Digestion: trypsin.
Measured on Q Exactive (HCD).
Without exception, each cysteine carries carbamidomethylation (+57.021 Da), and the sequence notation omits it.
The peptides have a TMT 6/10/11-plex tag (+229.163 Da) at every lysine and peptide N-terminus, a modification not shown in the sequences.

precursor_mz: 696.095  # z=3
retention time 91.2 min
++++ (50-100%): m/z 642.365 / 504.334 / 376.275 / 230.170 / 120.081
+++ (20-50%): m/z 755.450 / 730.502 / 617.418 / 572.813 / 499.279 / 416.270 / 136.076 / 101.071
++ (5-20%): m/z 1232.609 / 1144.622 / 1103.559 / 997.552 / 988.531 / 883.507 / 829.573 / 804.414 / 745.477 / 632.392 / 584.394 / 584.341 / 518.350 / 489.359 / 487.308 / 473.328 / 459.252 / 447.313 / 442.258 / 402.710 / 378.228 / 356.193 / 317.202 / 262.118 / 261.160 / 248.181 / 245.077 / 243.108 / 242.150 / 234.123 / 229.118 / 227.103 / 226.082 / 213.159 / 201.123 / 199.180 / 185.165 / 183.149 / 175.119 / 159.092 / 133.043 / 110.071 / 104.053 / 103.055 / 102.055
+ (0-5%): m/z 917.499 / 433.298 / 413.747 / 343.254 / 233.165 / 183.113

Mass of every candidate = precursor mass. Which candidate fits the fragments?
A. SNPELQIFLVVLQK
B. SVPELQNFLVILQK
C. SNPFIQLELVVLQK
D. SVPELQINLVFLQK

The answer is B.

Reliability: 0.99
What each peak is:
101.071,imm Q
102.055,imm E
120.081,imm F
185.165,LV-CO internal
213.159,LV internal
227.103,PE internal
230.170,whole tag
233.165,FL-CO internal
234.123,NF-CO internal
242.150,LQ internal
243.108,QN internal
261.160,FL internal
262.118,NF internal
317.202,b1
356.193,LQN internal
376.275,y1
416.270,b2
487.308,y2-NH3
504.334,y2
617.418,y3
642.365,b4
730.502,y4
755.450,b5
829.573,y5
883.507,b6
997.552,b7
1144.622,b8